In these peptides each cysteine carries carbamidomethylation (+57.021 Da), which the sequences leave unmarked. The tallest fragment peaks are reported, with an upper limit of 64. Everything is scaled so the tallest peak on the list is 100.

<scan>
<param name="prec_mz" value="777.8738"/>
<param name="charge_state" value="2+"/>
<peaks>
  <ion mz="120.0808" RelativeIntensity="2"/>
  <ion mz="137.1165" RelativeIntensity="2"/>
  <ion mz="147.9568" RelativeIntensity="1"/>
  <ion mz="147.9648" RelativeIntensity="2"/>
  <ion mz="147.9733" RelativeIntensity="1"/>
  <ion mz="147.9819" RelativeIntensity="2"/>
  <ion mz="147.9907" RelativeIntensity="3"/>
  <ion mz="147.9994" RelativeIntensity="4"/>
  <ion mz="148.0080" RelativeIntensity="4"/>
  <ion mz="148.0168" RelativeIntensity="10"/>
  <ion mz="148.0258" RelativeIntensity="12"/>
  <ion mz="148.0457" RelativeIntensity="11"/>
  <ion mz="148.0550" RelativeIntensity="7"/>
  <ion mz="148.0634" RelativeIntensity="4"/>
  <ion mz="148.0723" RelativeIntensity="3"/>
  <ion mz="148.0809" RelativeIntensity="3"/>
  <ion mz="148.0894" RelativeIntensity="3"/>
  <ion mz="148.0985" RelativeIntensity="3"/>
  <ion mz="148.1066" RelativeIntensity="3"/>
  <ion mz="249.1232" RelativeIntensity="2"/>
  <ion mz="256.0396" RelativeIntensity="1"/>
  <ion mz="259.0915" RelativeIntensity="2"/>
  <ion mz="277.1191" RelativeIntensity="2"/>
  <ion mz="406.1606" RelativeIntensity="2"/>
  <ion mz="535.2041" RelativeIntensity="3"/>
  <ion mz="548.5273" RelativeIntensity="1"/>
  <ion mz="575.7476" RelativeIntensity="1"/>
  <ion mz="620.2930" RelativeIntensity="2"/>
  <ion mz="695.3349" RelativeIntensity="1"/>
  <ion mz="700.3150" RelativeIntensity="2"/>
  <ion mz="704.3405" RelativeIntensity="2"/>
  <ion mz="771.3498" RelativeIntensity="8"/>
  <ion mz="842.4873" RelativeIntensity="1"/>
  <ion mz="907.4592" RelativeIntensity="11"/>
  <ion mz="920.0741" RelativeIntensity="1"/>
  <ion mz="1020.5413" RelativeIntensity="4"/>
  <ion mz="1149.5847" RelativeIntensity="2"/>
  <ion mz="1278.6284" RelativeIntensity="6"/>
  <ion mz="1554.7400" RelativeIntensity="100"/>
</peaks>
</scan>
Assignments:
y5: 700.32
y6 +A: 771.35
y7 +K(+8.01): 907.46
y8 +I: 1020.54
y9 +E: 1149.58
y10 +E: 1278.63
y11++ +E: 704.34
b2 +FE: 277.12
b3 +E: 406.16
b4 +E: 535.20
y11-H2O++: 695.33
a2: 249.12
parent: 1554.74
imm(F): 120.08
Rank 1: FEEEIK(+8.01)AEQEER(+10.01)
Estimated probability: 99%
Competing matches: nothing close
Formula: C53[13C]12H101N11[15N]6O26 | Theoretical neutral mass: 1553.7328 Da | Mass error: +0.1 ppm | Intensity explained: 63% | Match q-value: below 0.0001

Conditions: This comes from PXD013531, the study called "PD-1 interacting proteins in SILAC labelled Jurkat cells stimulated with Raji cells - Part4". The sample was sourced from Homo sapiens. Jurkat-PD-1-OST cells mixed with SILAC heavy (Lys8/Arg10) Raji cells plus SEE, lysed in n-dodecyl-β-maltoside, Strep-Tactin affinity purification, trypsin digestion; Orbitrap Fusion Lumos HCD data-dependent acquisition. Conditions of this sample: strain: Jurkat T cells with heavy-labelled Raji B cells; material: PD-1-OST affinity-purified complexes from cell lysate; extract: Strep-Tactin affinity purification. Enzyme used for proteolysis: trypsin. The mass spectrometer used for acquisition was Orbitrap Fusion Lumos. Multiply charged fragments may be listed at their singly charged m/z, since the data were charge-deconvoluted.